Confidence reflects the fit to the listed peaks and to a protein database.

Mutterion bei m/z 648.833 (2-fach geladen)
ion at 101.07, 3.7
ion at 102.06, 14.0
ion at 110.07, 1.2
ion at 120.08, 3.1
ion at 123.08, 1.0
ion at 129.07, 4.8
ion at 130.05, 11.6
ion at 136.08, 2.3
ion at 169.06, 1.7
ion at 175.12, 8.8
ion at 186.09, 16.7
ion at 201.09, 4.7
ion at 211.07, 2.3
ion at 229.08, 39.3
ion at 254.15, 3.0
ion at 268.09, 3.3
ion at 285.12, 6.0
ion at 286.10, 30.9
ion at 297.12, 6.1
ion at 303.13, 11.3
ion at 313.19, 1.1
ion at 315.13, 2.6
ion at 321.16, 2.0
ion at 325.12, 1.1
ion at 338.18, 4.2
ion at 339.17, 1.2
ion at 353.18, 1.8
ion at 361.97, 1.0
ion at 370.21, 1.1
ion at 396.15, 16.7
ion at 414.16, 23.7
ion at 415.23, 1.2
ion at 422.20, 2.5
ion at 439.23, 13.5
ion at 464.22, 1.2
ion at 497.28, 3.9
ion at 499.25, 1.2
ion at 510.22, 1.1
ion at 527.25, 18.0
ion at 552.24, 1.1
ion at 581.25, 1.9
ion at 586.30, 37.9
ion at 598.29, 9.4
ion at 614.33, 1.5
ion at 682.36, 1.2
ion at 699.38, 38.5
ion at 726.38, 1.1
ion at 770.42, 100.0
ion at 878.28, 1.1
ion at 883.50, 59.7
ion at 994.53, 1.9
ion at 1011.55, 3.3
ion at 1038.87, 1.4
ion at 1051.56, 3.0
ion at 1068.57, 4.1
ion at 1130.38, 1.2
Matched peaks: {"101.07": "imm. Q", "102.06": "imm. E", "120.08": "imm. F", "136.08": "imm. Y", "175.12": "y1", "186.09": "int(GQ)", "201.09": "a2", "211.07": "b2-H2O", "229.08": "b2", "268.09": "b3-H2O", "286.10": "b3", "297.12": "int(EGQ-H2O)", "313.19": "int(QIA)", "315.13": "int(EGQ)", "321.16": "y2-NH3", "338.18": "y2", "370.21": "int(GQIA)", "396.15": "b4-H2O", "414.16": "b4", "422.20": "y3-NH3", "439.23": "y3", "497.28": "y8-H2O++", "499.25": "a5", "510.22": "b5-NH3", "527.25": "b5", "581.25": "b6-NH3", "586.30": "y4", "598.29": "b6", "682.36": "y5-NH3", "699.38": "y5", "770.42": "y6", "883.50": "y7", "994.53": "y8-NH3", "1051.56": "y9-NH3", "1068.57": "y9"}
Best candidate: [Formyl]-AEGQIALFTYR (prob. 80%)
Neutral mass: 1295.651 Da

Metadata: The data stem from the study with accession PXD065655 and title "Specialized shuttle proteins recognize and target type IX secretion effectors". The analysed material came from Flavobacterium johnsoniae. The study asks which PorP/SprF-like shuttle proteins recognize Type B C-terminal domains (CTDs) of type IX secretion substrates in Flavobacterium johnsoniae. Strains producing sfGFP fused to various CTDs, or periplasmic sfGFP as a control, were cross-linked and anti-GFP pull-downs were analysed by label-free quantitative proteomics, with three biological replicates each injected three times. Sample details: strain: CJ1827 (streptomycin-resistant derivative of ATCC 17061); material: cell lysate; medium: Casitone Yeast Extract (CYE); extract: anti-GFP co-immunoprecipitation after DSSO cross-linking. The enzyme used for digestion was trypsin. Run on Q Exactive Plus. Processing: isotope clusters collapsed and converted to charge 1; other peaks left as measured.